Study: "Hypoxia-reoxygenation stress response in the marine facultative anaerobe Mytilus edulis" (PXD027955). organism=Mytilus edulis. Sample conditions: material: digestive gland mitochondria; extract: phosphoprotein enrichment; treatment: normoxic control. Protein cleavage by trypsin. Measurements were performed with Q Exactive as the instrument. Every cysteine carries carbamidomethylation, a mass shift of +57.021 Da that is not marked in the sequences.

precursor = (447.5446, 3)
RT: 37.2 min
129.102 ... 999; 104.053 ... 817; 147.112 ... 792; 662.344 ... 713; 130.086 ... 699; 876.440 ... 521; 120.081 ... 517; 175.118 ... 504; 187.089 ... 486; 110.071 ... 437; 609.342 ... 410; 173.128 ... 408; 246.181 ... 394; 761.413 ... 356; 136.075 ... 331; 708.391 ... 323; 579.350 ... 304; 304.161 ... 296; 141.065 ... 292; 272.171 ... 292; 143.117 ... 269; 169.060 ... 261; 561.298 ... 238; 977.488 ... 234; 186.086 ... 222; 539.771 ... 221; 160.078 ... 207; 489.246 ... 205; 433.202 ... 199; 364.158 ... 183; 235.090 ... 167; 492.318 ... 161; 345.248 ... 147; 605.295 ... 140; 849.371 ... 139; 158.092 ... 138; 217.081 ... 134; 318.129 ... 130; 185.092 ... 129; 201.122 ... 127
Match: MMTTDVTKEER
Assignment confidence: confident, 99%
Modified residues: none | Elemental formula: C53H93N15O21S2 | Protein match: RHBDL1_2_3 (MEDL_54629, A0A8S3U9E9) | Organism: Mytilus edulis | Stretches of unproven order: none
Assigned peaks:
175.118 y1
304.161 y2
433.202 y3
561.298 y4
662.344 y5
761.413 y6
876.440 y7
977.488 y8
489.246 y8^2
539.771 y9^2
605.295 y10^2
158.092 y1-NH3
235.090 a2
318.129 internal TTD
104.053 immonium M